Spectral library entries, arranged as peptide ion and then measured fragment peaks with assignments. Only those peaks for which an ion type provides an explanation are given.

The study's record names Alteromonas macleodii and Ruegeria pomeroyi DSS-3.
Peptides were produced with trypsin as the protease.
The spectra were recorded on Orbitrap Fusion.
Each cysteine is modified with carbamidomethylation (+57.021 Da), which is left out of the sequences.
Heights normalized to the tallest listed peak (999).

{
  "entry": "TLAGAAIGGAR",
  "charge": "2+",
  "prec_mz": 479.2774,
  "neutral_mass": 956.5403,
  "data": [[157.134, 20, "int. LA-CO"], [158.092, 20, "y1-NH3"], [175.119, 62, "y1"], [185.129, 18, "int. LA"], [187.144, 999, "a2"], [197.128, 12, "b2-H2O"], [200.103, 65, "int. AGA"], [215.139, 295, "b2"], [229.129, 14, "y2-NH3"], [242.149, 15, "int. LAG"], [268.165, 24, "b3-H2O"], [271.140, 66, "int. AGAA"], [286.150, 15, "y3-NH3"], [286.176, 24, "b3"], [303.177, 20, "y3"], [313.187, 17, "int. LAGA"], [325.190, 14, "b4-H2O"], [343.170, 53, "y4-NH3"], [360.198, 143, "y4"], [396.224, 21, "b5-H2O"], [456.260, 20, "y5-NH3"], [467.263, 16, "b6-H2O"], [473.283, 108, "y5"], [544.320, 156, "y6"], [615.356, 70, "y7"], [655.352, 12, "y8-NH3"], [672.378, 324, "y8"], [726.392, 18, "y9-NH3"], [743.415, 810, "y9"], [856.500, 11, "y10"]]
}
Estimated probability: 0.99